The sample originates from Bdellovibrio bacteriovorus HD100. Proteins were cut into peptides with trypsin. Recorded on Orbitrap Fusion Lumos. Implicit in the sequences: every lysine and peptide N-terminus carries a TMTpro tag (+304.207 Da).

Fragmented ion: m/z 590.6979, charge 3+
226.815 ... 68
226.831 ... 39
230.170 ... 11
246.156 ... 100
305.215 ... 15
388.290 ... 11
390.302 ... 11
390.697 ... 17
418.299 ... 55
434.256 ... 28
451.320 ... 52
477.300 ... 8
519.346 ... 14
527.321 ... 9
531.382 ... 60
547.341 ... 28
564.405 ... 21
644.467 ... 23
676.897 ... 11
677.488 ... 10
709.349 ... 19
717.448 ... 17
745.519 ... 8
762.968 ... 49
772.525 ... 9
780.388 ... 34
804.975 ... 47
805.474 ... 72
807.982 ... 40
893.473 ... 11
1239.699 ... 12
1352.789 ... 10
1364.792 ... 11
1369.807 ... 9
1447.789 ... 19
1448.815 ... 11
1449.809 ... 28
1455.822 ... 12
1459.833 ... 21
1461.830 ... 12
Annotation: y2 +AR = 246.16; y6²⁺ = 527.32; y8 +GE = 1239.70; y9 +I = 1352.79; y9²⁺ = 676.90; b1 +L = 418.30; b2 +I = 531.38; b4 +GE = 717.45; b8²⁺ = 762.97; a1 = 390.30; intact tag = 305.22
Call: LIGEIFKDAR, 90%
Elemental formula: C69[13C]14H138N16[15N]4O21
Theoretical neutral mass: 1769.0697 Da
Error: +1.3 ppm
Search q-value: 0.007
From protein: Uncharacterized protein (Bd2680, Q6MJT8)
Species: Bdellovibrio bacteriovorus
Neutral mass: 1769.072 Da
Probably co-isolated: M(+15.99)GAEAIQALLK [z=3] - y1 = 451.32; y2 = 564.41; y3 = 677.49; b4 = 709.35; b5 = 780.39; b6 = 893.47